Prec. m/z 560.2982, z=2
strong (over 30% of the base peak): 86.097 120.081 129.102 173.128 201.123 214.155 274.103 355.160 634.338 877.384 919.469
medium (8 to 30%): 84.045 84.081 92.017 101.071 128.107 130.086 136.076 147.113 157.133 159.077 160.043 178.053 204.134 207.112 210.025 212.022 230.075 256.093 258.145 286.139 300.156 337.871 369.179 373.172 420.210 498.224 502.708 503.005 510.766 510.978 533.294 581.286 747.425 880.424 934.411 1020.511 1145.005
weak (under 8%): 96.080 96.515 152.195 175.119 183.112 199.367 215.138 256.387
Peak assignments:
147.113	y1
204.134	y2
420.210	y4
533.294	y5
634.338	y6
747.425	y7
919.469	y8
1020.511	y9
510.766	y9^2+
201.123	b2
373.172	b3
129.102	y1-18
130.086	y1-17
258.145	y5-18^2+
183.112	b2-18
355.160	b3-18
173.128	a2
215.138	int(LT)
256.093	int(TD(cam)-18)
274.103	int(TD(cam))
286.139	int(D(cam)L)
84.045	imm(E-18)
84.081	imm(K-17)
86.097	imm(L/I)
Best match: VTD(cam)LTLSEGK (0.90)
Modifications: carbamidomethylation on D3 | Formula: C47H82N12O19 | Precursor error: -0.1 ppm | Intensity explained: 63% | Backbone bonds with an ion: 8 of 9 | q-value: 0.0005 | Organism: Flavobacterium johnsoniae | Residues the ladder does not order: S7-E8

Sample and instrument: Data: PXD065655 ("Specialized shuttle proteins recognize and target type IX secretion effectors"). Species sampled: Flavobacterium johnsoniae. Sample details: strain: CJ1827 (streptomycin-resistant derivative of ATCC 17061); material: cell lysate; medium: Casitone Yeast Extract (CYE); extract: anti-GFP co-immunoprecipitation after DSSO cross-linking. Proteolysis: trypsin. For these measurements the instrument was Q Exactive Plus. The peak lists were processed by MaxQuant, which moves fragments of known charge to their 1+ m/z.